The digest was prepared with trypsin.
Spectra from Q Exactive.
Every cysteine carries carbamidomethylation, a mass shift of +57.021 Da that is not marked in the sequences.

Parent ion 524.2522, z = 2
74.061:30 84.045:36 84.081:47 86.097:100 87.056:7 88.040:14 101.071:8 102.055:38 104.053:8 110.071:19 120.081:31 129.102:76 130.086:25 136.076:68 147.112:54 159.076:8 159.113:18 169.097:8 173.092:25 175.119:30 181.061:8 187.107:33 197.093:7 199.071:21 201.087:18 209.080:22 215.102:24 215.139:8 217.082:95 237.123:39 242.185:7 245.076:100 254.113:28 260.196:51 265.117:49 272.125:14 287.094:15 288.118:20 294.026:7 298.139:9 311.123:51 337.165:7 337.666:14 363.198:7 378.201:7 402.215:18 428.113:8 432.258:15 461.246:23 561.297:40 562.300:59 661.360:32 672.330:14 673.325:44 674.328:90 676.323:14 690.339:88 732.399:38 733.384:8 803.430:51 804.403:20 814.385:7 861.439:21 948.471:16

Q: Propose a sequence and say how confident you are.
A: {"DEIEEERK": "99%"}

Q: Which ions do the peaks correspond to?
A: E-H2O immonium 84.045, K-NH3 immonium 84.081, L/I immonium 86.097, a1 88.040, E immonium 102.055, y1-H2O 129.102, y1-NH3 130.086, y1 147.112, a2 217.082, b2 245.076, y6²⁺ 402.215, y3 432.258, y4 561.297, y5-H2O 672.330, y5 690.339, y6 803.430

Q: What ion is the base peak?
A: The signal at m/z 86.097 is annotated L/I immonium: the immonium ion of leucine or isoleucine.

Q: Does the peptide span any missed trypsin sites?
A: 1 altogether: after R7.